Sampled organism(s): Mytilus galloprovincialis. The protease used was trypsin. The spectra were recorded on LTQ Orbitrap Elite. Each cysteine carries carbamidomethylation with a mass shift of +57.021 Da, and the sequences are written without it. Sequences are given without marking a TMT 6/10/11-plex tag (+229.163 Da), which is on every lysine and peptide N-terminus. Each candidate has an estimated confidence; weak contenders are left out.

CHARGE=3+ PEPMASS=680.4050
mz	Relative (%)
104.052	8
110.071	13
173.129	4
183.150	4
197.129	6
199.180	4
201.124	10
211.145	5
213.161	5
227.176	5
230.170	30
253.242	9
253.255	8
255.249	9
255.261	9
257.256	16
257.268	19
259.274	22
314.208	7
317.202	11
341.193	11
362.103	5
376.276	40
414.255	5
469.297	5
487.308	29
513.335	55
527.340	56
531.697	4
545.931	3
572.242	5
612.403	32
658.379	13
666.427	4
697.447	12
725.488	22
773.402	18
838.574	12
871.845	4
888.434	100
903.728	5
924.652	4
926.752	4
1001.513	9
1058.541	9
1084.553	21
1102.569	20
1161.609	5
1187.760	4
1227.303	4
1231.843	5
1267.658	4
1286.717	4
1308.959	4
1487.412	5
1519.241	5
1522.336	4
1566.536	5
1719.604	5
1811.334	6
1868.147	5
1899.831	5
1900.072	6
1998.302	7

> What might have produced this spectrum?
SPIMDDITVLLVHK
Certainty: high
Next best: none found

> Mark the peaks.
y(1) 376.276
y(2) 513.335
y(3) 612.403
y(4) 725.488
y(5) 838.574
b(1) 317.202
b(2) 414.255
b(3) 527.340
b(4) 658.379
b(5) 773.402
b(6) 888.434
b(7) 1001.513
b(8) 1102.569
b(8)-H2O 1084.553
TV-CO internal 173.129
PI-CO internal 183.150
LL-CO internal 199.180
TV internal 201.124
PI internal 211.145
VL internal 213.161
LL internal 227.176
ITV internal 314.208
MDD internal 362.103
PIMDD internal 572.242
Imm-M 104.052
Imm-H 110.071
whole tag 230.170

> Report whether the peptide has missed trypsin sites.
Missed cleavages: none.

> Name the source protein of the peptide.
Vitellinogen open beta-sheet domain-containing protein (MGAL_10B011716, A0A8B6HL13), residues 1490 to 1503.